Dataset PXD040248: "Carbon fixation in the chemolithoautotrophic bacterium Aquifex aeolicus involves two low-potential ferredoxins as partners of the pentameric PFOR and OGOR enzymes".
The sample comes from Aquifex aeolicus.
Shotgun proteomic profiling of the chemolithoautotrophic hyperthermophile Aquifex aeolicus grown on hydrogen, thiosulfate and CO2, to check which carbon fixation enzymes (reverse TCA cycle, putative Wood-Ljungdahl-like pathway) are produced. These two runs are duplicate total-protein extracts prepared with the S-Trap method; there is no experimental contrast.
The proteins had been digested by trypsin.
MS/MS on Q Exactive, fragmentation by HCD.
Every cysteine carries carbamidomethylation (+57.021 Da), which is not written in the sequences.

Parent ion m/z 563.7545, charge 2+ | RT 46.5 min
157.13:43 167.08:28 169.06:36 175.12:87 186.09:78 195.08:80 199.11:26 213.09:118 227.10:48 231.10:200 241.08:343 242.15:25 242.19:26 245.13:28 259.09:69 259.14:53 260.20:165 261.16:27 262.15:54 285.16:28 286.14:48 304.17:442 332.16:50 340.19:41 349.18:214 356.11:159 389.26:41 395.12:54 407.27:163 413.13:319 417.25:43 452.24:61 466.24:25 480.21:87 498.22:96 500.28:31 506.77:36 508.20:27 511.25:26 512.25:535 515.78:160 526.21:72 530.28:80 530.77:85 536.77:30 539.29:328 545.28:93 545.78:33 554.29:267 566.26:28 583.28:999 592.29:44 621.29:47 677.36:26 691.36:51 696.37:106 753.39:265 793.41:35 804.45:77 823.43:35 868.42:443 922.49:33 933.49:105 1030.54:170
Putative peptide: EEDGLAYSSR
Match probability: 99%
Modified residues: none; Formula: C46H71N13O20; Calculated mass: 1125.4938 Da; Explained intensity: 53%; Bond coverage: 8 of 9; Measured neutral mass: 1125.494 Da; Stretches of unproven order: none
Peak assignments:
175.12: y_1
231.10: a_2
241.08: b_2-H2O
242.15: internal GLA
245.13: y_2-NH3
259.09: b_2
262.15: y_2
286.14: internal DGL
332.16: y_3-NH3
349.18: y_3
356.11: b_3-H2O
413.13: b_4-H2O
512.25: y_4
526.21: b_5-H2O
566.26: y_5-NH3
583.28: y_5
696.37: y_6
753.39: y_7
868.42: y_8